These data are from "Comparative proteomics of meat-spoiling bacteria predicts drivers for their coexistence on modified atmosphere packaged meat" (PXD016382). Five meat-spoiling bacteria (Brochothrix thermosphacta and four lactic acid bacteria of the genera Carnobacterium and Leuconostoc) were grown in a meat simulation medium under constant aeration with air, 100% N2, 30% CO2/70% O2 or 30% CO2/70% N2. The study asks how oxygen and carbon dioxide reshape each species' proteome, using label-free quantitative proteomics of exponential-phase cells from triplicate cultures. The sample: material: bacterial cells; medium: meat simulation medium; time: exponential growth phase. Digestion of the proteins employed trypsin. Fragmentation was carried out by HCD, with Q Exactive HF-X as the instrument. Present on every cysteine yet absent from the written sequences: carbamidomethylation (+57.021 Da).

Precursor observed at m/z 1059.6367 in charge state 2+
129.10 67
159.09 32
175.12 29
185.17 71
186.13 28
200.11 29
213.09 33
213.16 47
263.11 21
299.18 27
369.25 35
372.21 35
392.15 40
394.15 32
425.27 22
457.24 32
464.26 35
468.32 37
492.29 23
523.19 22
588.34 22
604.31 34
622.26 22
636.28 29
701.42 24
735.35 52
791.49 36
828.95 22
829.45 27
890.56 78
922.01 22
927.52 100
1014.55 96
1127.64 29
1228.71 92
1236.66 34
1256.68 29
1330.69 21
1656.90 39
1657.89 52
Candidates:
  LGVVVVSHVPAIAEGVVTLMK: good, 85%
  something unlisted: speculative, 15%
Modifications: none; Molecular formula: C97H168N24O26S; Monoisotopic mass: 2117.2282 Da; Precursor error: +14.4 ppm; Bond coverage: 5 of 20; Species: Carnobacterium maltaromaticum; Order not fixed by the main ion series: L1-V4, V6-H8, P10-V17, T18-K21
Peak identities:
m/z 129.10: y1-18
m/z 369.25: b4
m/z 468.32: b5
m/z 492.29: y4
m/z 791.49: b8
m/z 890.56: b9
m/z 1228.71: y12